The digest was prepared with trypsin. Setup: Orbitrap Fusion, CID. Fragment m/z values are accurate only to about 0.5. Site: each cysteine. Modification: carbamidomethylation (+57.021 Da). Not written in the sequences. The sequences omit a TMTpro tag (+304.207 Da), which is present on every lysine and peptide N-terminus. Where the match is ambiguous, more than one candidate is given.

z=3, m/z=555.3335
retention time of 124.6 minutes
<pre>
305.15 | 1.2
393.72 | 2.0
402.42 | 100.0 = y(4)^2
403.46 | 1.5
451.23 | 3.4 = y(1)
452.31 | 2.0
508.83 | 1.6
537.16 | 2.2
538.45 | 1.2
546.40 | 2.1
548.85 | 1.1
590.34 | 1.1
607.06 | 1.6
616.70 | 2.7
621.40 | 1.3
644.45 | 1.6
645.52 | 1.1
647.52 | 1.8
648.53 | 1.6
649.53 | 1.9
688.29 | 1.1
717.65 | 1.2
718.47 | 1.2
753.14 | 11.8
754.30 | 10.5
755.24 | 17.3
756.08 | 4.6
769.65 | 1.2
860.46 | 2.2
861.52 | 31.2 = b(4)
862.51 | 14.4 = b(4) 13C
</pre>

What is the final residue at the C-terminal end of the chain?
Lysine, K.

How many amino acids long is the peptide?
Length: 8 residues.

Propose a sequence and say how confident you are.
FFFDPVRK
Probability: 95%

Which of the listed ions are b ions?
b4.